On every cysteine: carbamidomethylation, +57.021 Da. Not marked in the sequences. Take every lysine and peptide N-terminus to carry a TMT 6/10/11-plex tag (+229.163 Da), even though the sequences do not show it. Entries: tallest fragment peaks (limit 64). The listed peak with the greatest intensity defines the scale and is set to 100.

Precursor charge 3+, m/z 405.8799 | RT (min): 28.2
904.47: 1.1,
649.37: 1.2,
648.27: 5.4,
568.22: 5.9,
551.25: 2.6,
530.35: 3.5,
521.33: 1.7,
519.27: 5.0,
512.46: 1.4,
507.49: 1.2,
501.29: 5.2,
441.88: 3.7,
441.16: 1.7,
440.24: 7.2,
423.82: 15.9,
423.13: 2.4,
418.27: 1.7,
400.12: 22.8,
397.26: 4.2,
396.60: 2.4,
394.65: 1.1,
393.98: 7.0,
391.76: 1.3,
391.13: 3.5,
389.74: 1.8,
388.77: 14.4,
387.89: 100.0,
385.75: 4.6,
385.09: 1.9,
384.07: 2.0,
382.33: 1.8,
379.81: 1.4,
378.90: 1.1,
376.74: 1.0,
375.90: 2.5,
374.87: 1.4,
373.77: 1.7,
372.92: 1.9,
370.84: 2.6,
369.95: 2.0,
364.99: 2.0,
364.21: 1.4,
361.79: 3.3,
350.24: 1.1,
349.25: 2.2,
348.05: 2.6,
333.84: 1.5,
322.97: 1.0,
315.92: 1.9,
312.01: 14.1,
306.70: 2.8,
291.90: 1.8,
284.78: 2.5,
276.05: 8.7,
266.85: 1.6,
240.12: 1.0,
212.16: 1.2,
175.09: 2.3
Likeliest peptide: TSTEQQHR
Chance of being right: 99%
PTMs: only the fixed ones; Chemical formula: C46[13C]4H83N16[15N]O18; Monoisotopic mass: 1214.6207 Da; Explained intensity: 21%; Backbone bonds with an ion: 5 of 7; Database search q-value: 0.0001; Protein's organism: Rattus norvegicus; Residues the ladder does not order: T1-T3
Interpreted peaks: 175.09 -> y1, 312.01 -> y2, 440.24 -> y3, 568.22 -> y4, 284.78 -> y4^2+, 519.27 -> b3, 648.27 -> b4, 423.13 -> y3-NH3, 551.25 -> y4-NH3, 501.29 -> b3-H2O, 276.05 -> y4-NH3^2+ or y4-H2O^2+, 441.16 -> y3 M+1, 649.37 -> b4 M+1

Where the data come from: The sample was sourced from Rattus norvegicus. Liver homogenised, or plasma depleted of six abundant proteins; SDS denaturation, TCEP/iodoacetamide, acetone precipitation, trypsin/LysC digest, TMT labelling, high-pH reversed-phase fractionation into 8 fractions; nanoLC C18 75 cm, Orbitrap Fusion Lumos SPS-MS3. Sample conditions: strain: Han Wistar (RjHan:WI); time: 12 weeks on diet; diet: CDAA and CSAA animals mixed in one TMT plex. The proteins underwent trypsin digestion. MS instrument: Orbitrap Fusion Lumos | fragmentation: CID. Fragment tolerance: 0.5 m/z.